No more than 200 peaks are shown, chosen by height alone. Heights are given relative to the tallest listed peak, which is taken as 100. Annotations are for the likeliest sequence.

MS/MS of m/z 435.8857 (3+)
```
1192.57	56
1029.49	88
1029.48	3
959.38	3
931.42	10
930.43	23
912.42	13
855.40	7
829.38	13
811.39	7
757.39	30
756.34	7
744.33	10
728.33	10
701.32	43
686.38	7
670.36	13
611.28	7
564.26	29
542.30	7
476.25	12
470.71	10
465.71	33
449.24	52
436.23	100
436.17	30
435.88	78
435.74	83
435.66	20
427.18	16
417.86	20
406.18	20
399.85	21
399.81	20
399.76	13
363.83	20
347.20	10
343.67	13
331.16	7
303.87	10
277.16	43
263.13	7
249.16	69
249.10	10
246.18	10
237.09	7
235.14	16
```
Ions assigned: y(3)+ = 449.24; y(4)+ = 564.26; y(5)+ = 701.32; y(6)+ = 829.38; y(7)+ = 930.43; y(7)++ = 465.71; y(8)+ = 1029.49; y(9)+ = 1192.57; b(2)+ = 277.16; y(6)-H2O++ = 406.18; y(7)-H2O+ = 912.42; a(2)+ = 249.16
Plausible peptides:
#1 IYVTQHDHHR (99%)
PTMs: none | Precursor error: -1.6 ppm | Bonds covered: 7 of 9 | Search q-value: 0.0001

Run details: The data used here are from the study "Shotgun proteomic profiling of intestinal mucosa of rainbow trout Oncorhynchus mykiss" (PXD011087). Source organism: Oncorhynchus mykiss. Experimental condition: material: posterior intestinal mucosa; treatment: Yersinia ruckeri biotype 1 (CSF007-82) bath exposure; time: 3 days post exposure; extract: FASP tryptic digest. For digestion, trypsin was used. The mass spectrometer used for acquisition was TripleTOF 5600.